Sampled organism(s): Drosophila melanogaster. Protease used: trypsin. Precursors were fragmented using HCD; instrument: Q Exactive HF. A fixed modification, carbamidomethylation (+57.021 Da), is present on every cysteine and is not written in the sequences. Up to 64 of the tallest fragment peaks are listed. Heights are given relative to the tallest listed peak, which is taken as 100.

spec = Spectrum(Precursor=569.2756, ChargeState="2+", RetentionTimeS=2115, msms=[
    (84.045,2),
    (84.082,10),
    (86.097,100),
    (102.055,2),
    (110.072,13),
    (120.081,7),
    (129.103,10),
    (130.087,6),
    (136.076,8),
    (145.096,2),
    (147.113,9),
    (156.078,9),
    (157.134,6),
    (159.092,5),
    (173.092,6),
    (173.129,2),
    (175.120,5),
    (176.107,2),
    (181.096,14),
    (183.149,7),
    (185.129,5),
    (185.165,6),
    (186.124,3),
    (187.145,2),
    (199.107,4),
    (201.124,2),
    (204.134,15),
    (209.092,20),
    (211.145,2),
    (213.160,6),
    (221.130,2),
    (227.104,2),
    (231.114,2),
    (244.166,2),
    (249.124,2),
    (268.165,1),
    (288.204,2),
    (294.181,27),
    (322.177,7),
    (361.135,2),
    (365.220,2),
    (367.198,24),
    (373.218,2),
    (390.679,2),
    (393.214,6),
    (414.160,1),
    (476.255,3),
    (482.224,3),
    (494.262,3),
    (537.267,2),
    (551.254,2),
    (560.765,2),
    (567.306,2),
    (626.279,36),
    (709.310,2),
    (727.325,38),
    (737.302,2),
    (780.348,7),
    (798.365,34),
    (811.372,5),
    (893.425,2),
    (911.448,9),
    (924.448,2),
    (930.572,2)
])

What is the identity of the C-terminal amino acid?
Lysine [K].

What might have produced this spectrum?
EPIATGSDYGK (99%)

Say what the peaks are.
86.097 → L/I immonium
727.325 → y7
626.279 → y6
798.365 → y8
367.198 → y3
209.092 → b2-18
204.134 → y2
129.103 → y1-18
84.082 → K-17 immonium
147.113 → y1
911.448 → y9
136.076 → Y immonium
183.149 → int(PI-28)
780.348 → y8-18
322.177 → b3-18
393.214 → b4-18
173.092 → int(AT)
130.087 → y1-17
157.134 → int(IA-28)
185.129 → int(IA)
199.107 → a2
482.224 → y4
494.262 → b5-18
186.124 → y2-18
84.045 → E-18 immonium
390.679 → y8-18(2+)
211.145 → int(PI)
227.104 → b2
361.135 → int(TGSD)
102.055 → a1
145.096 → int(AT-28)
560.765 → precursor-17(2+)
709.310 → y7-18